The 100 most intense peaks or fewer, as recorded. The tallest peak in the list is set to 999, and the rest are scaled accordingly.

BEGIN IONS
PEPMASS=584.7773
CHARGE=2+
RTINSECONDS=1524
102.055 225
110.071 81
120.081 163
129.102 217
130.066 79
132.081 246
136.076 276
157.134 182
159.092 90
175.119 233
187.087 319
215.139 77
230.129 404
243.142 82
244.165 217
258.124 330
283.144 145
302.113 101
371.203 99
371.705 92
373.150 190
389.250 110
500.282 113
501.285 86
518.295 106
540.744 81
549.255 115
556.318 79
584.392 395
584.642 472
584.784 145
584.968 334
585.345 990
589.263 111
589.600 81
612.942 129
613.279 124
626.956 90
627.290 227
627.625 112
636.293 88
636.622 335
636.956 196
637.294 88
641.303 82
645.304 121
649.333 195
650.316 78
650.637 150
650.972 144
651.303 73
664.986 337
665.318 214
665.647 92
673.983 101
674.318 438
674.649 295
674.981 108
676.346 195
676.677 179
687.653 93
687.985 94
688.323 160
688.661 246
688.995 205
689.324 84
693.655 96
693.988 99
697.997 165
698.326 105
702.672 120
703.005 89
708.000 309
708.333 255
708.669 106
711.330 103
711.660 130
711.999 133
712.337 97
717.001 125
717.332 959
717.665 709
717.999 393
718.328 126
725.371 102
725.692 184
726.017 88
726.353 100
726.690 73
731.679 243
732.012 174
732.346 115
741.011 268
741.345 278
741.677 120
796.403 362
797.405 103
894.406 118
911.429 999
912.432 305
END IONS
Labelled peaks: y3 389.250, y4 518.295, y5 649.333, y6 796.403, y7 911.429, y8(2+) 549.255, b2 258.124, b3 373.150, y1-H2O 129.102, y4-H2O 500.282, y7-NH3 894.406, y8-NH3(2+) 540.744, a2 230.129, immonium E 102.055, immonium F 120.081, immonium W 159.092, y6 M+1 797.405, y7 M+1 912.432
Candidates:
* AWDFMENKK (99%)
PTMs: none
Elemental formula: C53H77N13O15S
Precursor mass error: +1.5 ppm
Intensity explained: 21%
Taxon: Akkermansia muciniphila

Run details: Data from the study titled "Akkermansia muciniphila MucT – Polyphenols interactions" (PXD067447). The sample originates from Akkermansia muciniphila ATCC BAA-835. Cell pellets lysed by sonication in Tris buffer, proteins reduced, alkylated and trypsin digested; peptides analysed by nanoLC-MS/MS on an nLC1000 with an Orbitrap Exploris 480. Conditions of this sample: strain: MucT (ATCC BAA-835); material: cells; medium: basal medium; treatment: vehicle control; time: 12 h. Proteins were proteolysed with trypsin. MS/MS on Orbitrap Exploris 480, fragmentation by HCD.